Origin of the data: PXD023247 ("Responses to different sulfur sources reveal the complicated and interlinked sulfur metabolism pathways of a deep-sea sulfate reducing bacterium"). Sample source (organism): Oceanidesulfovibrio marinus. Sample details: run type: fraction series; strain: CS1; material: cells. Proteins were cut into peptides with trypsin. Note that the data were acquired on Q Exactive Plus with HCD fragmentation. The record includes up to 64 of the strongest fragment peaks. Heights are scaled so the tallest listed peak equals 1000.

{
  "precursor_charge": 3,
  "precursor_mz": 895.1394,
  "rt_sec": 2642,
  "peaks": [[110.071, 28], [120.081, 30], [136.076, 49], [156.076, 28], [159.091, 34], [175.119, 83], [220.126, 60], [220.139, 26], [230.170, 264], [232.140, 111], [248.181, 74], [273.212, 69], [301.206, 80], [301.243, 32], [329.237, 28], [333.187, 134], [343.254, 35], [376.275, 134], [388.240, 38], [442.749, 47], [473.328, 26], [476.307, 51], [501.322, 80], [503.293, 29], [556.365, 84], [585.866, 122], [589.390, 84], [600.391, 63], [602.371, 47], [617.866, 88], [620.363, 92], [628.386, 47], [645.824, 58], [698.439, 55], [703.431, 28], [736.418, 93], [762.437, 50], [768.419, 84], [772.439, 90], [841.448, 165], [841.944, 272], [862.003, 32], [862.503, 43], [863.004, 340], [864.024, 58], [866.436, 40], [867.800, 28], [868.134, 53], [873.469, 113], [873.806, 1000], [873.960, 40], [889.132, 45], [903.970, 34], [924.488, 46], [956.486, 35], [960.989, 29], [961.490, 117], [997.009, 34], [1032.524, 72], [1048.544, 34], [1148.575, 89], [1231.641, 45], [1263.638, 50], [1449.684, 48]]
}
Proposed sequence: (+229.16)-ASLVGDFNDWDK(+229.16)DAAPM(+15.99)K(+229.16)
Certainty: 99%
Other candidates: -
PTMs: a TMT 6/10/11-plex tag on the N-terminus, a TMT 6/10/11-plex tag on K12, oxidation on M17 and a TMT 6/10/11-plex tag on K18
Calculated mass: 2682.3932 Da
Share of listed intensity explained: 56%
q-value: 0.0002
Source protein: Glycoside hydrolase (DQK91_09300, A0A6P1ZKJ4)
Taxon: Oceanidesulfovibrio marinus
Observed mass: 2682.396 Da
Annotated peaks: 120.081 [immonium F] | 159.091 [immonium W] | 230.170 [cleaved tag] | 273.212 [a1] | 301.206 [b1] | 376.275 [y1] | 388.240 [b2] | 473.328 [a3] | 501.322 [b3] | 556.365 [y3-CH4SO] | 585.866 [y7-CH4SO++] | 600.391 [b4] | 617.866 [y7++] | 620.363 [y3] | 698.439 [y5-CH4SO] | 736.418 [y9-CH4SO++] | 762.437 [y5] | 768.419 [y9++] | 772.439 [b6] | 873.806 [p-CH4SO+++] | 889.132 [p-H2O+++] | 903.970 [b12++] | 924.488 [y12-CH4SO++] | 956.486 [y12++] | 961.490 [b13++] | 997.009 [b14++] | 1032.524 [b15++] | 1148.575 [b9] | 1449.684 [b11]